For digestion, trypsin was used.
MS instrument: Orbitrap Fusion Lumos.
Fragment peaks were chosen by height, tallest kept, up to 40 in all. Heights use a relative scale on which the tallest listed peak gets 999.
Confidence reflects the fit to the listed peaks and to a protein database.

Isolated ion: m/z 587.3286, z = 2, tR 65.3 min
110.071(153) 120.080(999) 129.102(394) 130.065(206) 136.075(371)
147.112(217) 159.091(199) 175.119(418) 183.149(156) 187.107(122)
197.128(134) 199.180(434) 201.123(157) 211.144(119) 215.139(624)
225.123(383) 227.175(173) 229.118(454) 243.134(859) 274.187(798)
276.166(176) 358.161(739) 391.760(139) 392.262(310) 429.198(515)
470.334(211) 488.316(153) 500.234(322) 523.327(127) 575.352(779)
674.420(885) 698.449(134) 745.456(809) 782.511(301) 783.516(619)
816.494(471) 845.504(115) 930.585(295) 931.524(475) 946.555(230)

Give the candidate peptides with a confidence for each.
{"[+42.0106]-SLDAAVSVLTR": "99%"}

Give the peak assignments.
{"175.12": "y1", "187.11": "internal VS", "201.12": "internal LD-CO", "215.14": "a2", "225.12": "b2-H2O", "229.12": "internal LD", "243.13": "b2", "276.17": "y2", "358.16": "b3", "429.20": "b4", "488.32": "y4", "500.23": "b5", "575.35": "y5", "674.42": "y6", "745.46": "y7", "816.49": "y8", "931.52": "y9"}

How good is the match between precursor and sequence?
Calculated m/z 587.3273 implies an error of +2.2 ppm.

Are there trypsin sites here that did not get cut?
Missed sites: 0.

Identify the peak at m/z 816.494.
mz=816.494; ion=y8; description=the last 8 residues (AAVSVLTR), charge 1+

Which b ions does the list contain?
b2, b3, b4 and b5.